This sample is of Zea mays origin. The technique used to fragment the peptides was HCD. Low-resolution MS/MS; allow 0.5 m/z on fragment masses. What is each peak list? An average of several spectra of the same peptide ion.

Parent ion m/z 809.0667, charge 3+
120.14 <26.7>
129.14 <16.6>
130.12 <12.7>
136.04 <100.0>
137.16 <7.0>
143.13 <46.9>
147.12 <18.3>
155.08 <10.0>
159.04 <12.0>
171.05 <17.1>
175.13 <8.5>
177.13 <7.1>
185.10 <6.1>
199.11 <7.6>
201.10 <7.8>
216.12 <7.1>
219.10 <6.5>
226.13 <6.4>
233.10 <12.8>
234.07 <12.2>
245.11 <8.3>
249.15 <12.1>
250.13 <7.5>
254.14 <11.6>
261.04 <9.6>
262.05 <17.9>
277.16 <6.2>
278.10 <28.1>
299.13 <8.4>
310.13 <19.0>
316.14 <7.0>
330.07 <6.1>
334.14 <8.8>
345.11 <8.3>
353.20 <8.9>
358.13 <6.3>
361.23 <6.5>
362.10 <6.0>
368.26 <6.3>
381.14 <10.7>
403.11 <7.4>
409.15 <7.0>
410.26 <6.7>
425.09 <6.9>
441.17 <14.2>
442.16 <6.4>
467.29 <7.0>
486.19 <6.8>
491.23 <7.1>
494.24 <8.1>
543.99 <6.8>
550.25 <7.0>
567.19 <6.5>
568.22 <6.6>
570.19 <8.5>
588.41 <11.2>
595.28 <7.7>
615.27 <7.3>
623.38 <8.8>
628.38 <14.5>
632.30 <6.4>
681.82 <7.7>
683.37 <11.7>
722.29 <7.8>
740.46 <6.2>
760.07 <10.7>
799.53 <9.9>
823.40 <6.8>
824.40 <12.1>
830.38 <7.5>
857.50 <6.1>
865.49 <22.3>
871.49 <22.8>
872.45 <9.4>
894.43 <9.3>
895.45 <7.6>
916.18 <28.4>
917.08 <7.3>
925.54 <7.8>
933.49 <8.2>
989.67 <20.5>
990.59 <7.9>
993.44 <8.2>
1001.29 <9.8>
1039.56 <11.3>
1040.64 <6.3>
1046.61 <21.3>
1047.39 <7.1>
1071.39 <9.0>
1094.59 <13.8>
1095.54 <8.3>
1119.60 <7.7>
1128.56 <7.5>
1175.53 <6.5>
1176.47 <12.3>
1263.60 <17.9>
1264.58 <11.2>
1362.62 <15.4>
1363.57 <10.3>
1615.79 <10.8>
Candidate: GIYNFTNPGVVSHNEILEMYK
ID confidence: 0.99
Modified residues: none
Formula: C110H165N27O33S
Intensity explained: 49%
Bonds covered: 17 of 20
Peak labels: 120.14 [immonium F], 129.14 [y1-H2O], 136.04 [immonium Y], 143.13 [a2], 147.12 [y1], 171.05 [b2], 310.13 [y2], 316.14 [b3-H2O], 334.14 [b3], 441.17 [y3], 570.19 [y4], 595.28 [b5], 623.38 [y10-H2O++], 632.30 [y10++], 681.82 [y11++], 683.37 [y5], 722.29 [y12-H2O++], 760.07 [y13++], 799.53 [y14-H2O++], 865.49 [y15++], 916.18 [y16++], 925.54 [y7], 989.67 [y17++], 993.44 [b18++], 1039.56 [y8], 1040.64 [y8 isotope], 1046.61 [y18++], 1175.53 [y20-H2O++], 1176.47 [y9], 1263.60 [y10], 1264.58 [y10 isotope], 1362.62 [y11], 1363.57 [y11 isotope], 1615.79 [y14]